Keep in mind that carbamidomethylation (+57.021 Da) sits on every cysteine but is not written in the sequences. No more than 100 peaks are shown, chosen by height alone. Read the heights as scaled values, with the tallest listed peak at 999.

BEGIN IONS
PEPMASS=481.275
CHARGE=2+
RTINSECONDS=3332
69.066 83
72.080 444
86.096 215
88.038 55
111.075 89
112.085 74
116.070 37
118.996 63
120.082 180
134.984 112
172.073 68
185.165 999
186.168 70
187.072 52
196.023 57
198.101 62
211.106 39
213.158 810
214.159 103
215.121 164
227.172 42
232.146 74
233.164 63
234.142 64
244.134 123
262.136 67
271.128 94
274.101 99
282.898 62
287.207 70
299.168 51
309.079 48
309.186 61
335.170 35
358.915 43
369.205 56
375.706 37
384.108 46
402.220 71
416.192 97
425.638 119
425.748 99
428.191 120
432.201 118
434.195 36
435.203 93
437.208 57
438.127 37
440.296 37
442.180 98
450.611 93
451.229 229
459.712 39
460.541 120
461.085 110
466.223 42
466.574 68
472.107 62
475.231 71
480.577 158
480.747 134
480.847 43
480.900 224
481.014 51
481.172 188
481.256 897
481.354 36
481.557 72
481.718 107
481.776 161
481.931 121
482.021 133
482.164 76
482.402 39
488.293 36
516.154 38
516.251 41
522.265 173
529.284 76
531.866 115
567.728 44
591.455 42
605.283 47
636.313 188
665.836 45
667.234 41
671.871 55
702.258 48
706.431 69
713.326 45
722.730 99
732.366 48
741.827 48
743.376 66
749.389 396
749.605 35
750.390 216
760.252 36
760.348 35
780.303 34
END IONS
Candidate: VILNAFER
Probability correct: 0.95
Elemental formula: C44H72N12O12
Monoisotopic mass: 960.5393 Da
Backbone bonds with an ion: 4 of 7
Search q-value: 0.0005
Protein: Phosphohydrolase (HFX_1883, I3R5S0)
Location: 384-391
Measured neutral mass: 960.535 Da
Stretches of unproven order: V1-I2, F6-R8
Peaks accounted for:
y_3 451.229
y_4 522.265
y_5 636.313
y_6 749.389
b_2 213.158
y_3-NH3 434.195
y_6-NH3 732.366
a_2 185.165
int(LNA) 299.168
V immonium 72.080
L/I immonium 86.096
R-NH3 immonium 112.085
F immonium 120.082
a_2+i 186.168
y_6+i 750.390

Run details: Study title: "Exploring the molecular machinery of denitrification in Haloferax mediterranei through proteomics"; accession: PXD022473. In terms of species, the sample is from Haloferax mediterranei ATCC 33500. Sample conditions: strain: R-4 (ATCC 33500); material: membrane fraction (detergent micelles); genotype: wild type; treatment: anaerobic with 50 mM nitrate (denitrifying); time: 6 days anaerobic incubation; medium: 20% salt water with 0.5% yeast extract; extract: Triton X-100 solubilised membrane proteins; method: reversed-phase peptide LC, positive ESI QTOF, Auto MS/MS. The proteins had been digested by trypsin. The experiment used CID for fragmentation.